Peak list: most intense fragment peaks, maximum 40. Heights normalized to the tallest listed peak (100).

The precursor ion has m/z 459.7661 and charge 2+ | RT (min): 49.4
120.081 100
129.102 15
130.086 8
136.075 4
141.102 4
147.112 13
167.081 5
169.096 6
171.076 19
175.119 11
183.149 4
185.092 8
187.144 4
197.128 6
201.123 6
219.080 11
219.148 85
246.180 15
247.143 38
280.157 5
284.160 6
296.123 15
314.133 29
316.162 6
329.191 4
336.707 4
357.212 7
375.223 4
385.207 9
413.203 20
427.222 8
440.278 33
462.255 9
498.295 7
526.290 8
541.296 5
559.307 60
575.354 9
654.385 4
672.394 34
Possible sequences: {"FVIPSEVK": "99%"}
Modifications: none; Chemical formula: C44H71N9O12; Monoisotopic mass: 917.5222 Da; Precursor mass error: -5.0 ppm; Bond coverage: 6 of 7; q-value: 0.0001; Species: Mus musculus; Observed mass: 917.518 Da; Stretches of unproven order: F1-V2
Labelled peaks: 120.081 Imm-F; 219.148 a2; 559.307 y5; 247.143 b2; 672.394 y6; 314.133 PSE internal; 413.203 PSEV internal; 296.123 PSE-H2O internal; 246.180 y2; 129.102 y1-H2O; 147.112 y1; 462.255 y4; 130.086 y1-NH3; 185.092 PS internal; 357.212 y3-H2O; 280.157 y5(2+); 167.081 PS-H2O internal; 541.296 y5-H2O; 375.223 y3; 654.385 y6-H2O

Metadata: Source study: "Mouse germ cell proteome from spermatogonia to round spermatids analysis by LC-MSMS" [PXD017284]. The origin of the sample is Mus musculus. The sample: material: male germ cells; fraction: fraction 3. The digestion used trypsin. Instrument used: Q Exactive HF. Fragmentation used: HCD.